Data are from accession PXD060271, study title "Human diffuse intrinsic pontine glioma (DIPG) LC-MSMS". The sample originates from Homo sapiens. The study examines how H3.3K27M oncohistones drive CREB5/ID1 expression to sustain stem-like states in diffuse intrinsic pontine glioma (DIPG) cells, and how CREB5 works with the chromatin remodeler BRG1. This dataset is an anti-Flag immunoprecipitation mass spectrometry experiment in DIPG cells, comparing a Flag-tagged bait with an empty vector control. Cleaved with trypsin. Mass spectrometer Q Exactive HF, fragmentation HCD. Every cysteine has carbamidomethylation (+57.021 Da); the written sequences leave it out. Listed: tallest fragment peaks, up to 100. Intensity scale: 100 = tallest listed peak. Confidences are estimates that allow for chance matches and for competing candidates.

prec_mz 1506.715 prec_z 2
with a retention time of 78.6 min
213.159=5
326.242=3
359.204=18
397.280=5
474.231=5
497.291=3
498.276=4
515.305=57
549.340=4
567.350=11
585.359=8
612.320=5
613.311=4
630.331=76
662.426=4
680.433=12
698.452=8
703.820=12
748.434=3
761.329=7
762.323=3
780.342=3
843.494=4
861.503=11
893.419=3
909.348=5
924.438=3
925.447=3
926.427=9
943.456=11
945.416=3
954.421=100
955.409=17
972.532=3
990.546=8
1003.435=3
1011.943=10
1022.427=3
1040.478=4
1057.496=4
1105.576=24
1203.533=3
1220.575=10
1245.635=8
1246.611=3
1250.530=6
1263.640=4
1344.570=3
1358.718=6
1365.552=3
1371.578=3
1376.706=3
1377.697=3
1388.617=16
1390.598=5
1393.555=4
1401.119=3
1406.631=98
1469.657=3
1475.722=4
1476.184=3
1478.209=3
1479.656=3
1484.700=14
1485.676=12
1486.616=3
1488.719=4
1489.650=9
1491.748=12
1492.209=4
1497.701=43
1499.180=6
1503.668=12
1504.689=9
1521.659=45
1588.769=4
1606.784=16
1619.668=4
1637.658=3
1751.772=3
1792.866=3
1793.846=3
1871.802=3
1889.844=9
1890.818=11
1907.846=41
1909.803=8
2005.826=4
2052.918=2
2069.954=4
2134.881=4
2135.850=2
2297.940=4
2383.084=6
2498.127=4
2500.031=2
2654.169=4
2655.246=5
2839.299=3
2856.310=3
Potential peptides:
  LVIASTLYEDGTLDDGEYNPTDDRPSR (confidence 99%)
Mods: none; Chemical formula: C128H198N34O50; Monoisotopic mass: 3011.3996 Da; Matched intensity: 80%; Backbone bonds with an ion: 18 of 26; Protein: DNA-directed RNA polymerases I, II, and III subunit RPABC3 (POLR2H, P52434); Taxon: Homo sapiens; Residues whose order the peaks leave open: L1-V2, S5-T6, G11-T12, G16-E17, P20-D22, P25-R27
Fragment annotation:
| m/z | ion |
|---|---|
| 359.204 | y3 +PSR |
| 515.305 | y4 +R |
| 630.331 | y5 +D |
| 943.456 | y8 +PTD |
| 1057.496 | y9 +N |
| 1220.575 | y10 +Y |
| 1406.631 | y12 +GE |
| 1521.659 | y13 +D |
| 761.329 | y13 2+ |
| 1907.846 | y17 |
| 954.421 | y17 2+ |
| 1011.943 | y18 2+ +D |
| 213.159 | b2 +LV |
| 326.242 | b3 +I |
| 397.280 | b4 +A |
| 585.359 | b6 +ST |
| 698.452 | b7 +L |
| 861.503 | b8 +Y |
| 990.546 | b9 +E |
| 1105.576 | b10 +D |
| 1263.640 | b12 +GT |
| 1376.706 | b13 +L |
| 1491.748 | b14 +D |
| 1606.784 | b15 +D |
| 1792.866 | b17 +GE |
| 2069.954 | b19 +YN |
| 2383.084 | b22 +PTD |
| 2498.127 | b23 +D |
| 2654.169 | b24 +R |
| 497.291 | y4-H2O |
| 498.276 | y4-NH3 |
| 612.320 | y5-H2O |
| 613.311 | y5-NH3 |
| 925.447 | y8-H2O |
| 926.427 | y8-NH3 |
| 1040.478 | y9-NH3 |
| 1203.533 | y10-NH3 |
| 1388.617 | y12-H2O |
| 1503.668 | y13-H2O |
| 1619.668 | y14-NH3 |
| 1889.844 | y17-H2O |
| 1890.818 | y17-NH3 |
| 945.416 | y17-H2O 2+ |
| 2005.826 | y18-NH3 |
| 1003.435 | y18-NH3 2+ |
| 2134.881 | y19-NH3 |
| 2297.940 | y20-NH3 |
| 567.350 | b6-H2O |
| 680.433 | b7-H2O |
| 843.494 | b8-H2O |
| 972.532 | b9-H2O |
| 1245.635 | b12-H2O |
| 1358.718 | b13-H2O |
| 1588.769 | b15-H2O |
| 2052.918 | b19-NH3 |
| 1497.701 | precursor-H2O 2+ |
| 1377.697 | b13 isotope |